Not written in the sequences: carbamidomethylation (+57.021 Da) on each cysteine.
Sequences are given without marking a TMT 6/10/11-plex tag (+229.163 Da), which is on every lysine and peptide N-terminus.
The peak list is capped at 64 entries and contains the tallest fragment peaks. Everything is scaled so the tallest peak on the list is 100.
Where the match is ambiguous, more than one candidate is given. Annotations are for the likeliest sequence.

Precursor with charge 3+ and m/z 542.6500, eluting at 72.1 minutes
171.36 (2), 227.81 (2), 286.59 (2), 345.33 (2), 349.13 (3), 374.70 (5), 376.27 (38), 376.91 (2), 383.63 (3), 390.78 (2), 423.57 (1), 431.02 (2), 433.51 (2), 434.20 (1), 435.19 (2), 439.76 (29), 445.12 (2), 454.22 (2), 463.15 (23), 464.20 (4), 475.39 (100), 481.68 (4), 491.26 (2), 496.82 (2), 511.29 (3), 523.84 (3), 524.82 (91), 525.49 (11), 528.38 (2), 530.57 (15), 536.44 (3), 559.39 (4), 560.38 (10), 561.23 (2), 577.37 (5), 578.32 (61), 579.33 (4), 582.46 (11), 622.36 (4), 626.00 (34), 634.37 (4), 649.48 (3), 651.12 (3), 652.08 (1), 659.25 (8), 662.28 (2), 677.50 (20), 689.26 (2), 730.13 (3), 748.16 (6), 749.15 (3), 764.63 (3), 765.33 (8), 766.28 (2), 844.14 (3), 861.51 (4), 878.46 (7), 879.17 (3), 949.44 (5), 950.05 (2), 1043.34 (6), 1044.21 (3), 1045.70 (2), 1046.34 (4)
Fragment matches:
mz,ion
376.27,y1
439.76,b6^2
463.15,y2
464.20,y2 M+1
475.39,b7^2
524.82,b8^2
560.38,y3-H2O
561.23,y3-H2O M+1
578.32,y3
579.33,y3 M+1
582.46,b9^2
626.00,b10^2
634.37,b4
677.50,y4
765.33,b5
766.28,b5 M+1
861.51,y6
878.46,b6
949.44,b7
Possible identities:
* GYIAMLAVDSK	confident, 99%
Monoisotopic mass: 1624.9264 Da; Error: +1.1 ppm; Share of listed intensity explained: 75%; Bond coverage: 7 of 10; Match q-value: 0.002

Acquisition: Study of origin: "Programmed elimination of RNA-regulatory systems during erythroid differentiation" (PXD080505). Organisms in this study: Homo sapiens and Mus musculus. Conditions of this sample: material: sorted blood reticulocytes; method: TMT multiplexed, SPS-MS3 with FAIMS; fraction: BPRP fraction 06. Proteolytic enzyme: trypsin. Fragmentation technique: CID. Fragment m/z values are accurate only to about 0.5.